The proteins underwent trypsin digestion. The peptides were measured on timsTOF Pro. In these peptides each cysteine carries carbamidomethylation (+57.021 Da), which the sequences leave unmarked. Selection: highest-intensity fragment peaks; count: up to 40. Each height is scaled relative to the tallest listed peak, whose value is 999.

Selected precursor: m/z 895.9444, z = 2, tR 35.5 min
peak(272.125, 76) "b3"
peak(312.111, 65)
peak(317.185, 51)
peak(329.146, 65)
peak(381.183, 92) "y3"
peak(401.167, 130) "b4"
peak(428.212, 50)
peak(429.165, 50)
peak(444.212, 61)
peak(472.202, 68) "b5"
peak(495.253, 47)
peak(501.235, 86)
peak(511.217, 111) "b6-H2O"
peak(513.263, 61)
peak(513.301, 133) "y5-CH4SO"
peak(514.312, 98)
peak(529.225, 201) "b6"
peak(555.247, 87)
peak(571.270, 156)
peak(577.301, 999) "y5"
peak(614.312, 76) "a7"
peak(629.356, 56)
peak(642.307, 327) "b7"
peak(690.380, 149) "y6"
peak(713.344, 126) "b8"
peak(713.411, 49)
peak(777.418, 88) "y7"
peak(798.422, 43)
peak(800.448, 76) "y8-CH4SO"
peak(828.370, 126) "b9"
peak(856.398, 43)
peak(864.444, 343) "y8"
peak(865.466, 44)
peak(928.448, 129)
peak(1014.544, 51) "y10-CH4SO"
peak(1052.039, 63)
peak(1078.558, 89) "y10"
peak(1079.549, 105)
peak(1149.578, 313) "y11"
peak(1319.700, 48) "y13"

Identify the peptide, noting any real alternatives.
AAEEAGLADVSSLPVSM(ox)K, probability 0.99

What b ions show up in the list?
b3, b4, b5, b6, b7, b8 and b9.

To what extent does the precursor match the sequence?
Taking 895.9457 as the calculated m/z, the error equals -1.4 ppm.